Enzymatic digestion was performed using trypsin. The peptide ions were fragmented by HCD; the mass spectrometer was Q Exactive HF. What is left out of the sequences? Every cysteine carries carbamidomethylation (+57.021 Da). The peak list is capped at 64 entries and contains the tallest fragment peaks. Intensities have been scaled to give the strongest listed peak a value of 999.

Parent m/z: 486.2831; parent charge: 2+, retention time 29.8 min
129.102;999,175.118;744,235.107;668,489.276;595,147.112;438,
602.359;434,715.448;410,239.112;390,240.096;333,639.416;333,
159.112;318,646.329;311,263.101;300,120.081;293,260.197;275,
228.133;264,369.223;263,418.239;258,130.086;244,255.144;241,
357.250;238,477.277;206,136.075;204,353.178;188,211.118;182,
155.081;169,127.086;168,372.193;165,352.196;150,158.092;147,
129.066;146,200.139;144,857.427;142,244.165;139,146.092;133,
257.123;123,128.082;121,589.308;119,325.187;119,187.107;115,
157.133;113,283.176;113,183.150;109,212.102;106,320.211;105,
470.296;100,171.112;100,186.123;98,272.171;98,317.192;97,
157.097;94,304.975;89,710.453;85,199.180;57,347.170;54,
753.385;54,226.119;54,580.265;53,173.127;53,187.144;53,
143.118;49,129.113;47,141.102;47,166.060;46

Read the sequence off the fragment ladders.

In neutral form, the 2+ precursor at m/z 486.2831 has a mass of 970.552 Da.

Here is the y series, read from the C-terminus and starting from water plus a proton (19.018):
y1 175.118: +156.100 = R
y3 317.192: +142.074 = perhaps A + A
y4 418.239: +101.047 = T
y5 489.276: +71.037 = A
y6 602.359: +113.083 = L/I
y7 715.448: +113.089 = L/I
Going from the last y ion to the whole peptide (MH+): 256.11 = perhaps Q + Q

Reading, N- to C-terminus: [256.11 Da]LLAT[142.074 Da]R (unresolved stretches are given as masses). L is written for L/I.

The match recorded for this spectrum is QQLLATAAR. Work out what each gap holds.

256.11: QQ, 256.117 by calculation
142.074: AA, 142.074 by calculation
The peptide's calculated mass is 970.556 Da.

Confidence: 0.99
Identified fragments:
- 175.118: y1 +R
- 317.192: y3 +AA
- 418.239: y4 +T
- 489.276: y5 +A
- 602.359: y6 +L
- 715.448: y7 +L
- 257.123: b2 +QQ
- 158.092: y1-NH3
- 239.112: b2-H2O
- 240.096: b2-NH3
- 352.196: b3-H2O
- 353.178: b3-NH3
- 477.277: prec-H2O++
- 129.113: imm R